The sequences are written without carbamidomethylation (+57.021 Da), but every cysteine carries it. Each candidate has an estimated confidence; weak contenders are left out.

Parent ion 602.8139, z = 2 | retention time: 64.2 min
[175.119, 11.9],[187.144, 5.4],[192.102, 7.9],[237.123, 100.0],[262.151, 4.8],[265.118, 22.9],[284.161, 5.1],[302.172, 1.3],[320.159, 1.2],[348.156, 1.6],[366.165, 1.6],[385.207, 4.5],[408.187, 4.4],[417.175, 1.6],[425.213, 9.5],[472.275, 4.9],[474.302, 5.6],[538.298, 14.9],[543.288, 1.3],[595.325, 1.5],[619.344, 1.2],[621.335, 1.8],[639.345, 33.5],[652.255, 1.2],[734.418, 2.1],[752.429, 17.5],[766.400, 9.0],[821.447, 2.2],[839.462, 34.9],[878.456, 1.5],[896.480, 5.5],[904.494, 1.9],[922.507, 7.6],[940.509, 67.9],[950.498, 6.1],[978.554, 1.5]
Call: TYTSLTLYSR
Match confidence: 99%
PTMs: none
Explained intensity: 85%
Backbone bonds with an ion: 8 of 9
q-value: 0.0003
From protein: Uncharacterized protein LOC106573538 (LOC106573538, A0A1S3MLN9)
Organism: Salmo salar
Observed mass: 1203.613 Da
Order taken from the database: T1-Y2
Ions assigned:
[175.119, 11.9] = y1,[187.144, 5.4] = n/a,[192.102, 7.9] = n/a,[237.123, 100.0] = a2,[262.151, 4.8] = y2,[265.118, 22.9] = b2,[284.161, 5.1] = internal-TSL-H2O,[302.172, 1.3] = internal-TSL,[320.159, 1.2] = n/a,[348.156, 1.6] = b3-H2O,[366.165, 1.6] = b3,[385.207, 4.5] = n/a,[408.187, 4.4] = y3-NH3,[417.175, 1.6] = n/a,[425.213, 9.5] = y3,[472.275, 4.9] = n/a,[474.302, 5.6] = n/a,[538.298, 14.9] = y4,[543.288, 1.3] = y9-H2O++,[595.325, 1.5] = n/a,[619.344, 1.2] = n/a,[621.335, 1.8] = y5-H2O,[639.345, 33.5] = y5,[652.255, 1.2] = n/a,[734.418, 2.1] = y6-H2O,[752.429, 17.5] = y6,[766.400, 9.0] = n/a,[821.447, 2.2] = y7-H2O,[839.462, 34.9] = y7,[878.456, 1.5] = n/a,[896.480, 5.5] = n/a,[904.494, 1.9] = n/a,[922.507, 7.6] = y8-H2O,[940.509, 67.9] = y8,[950.498, 6.1] = n/a,[978.554, 1.5] = n/a

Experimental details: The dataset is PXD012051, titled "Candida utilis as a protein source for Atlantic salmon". Material from Salmo salar was analysed. Sample conditions: material: blood plasma. enzyme=trypsin. The mass spectrometer was Q Exactive.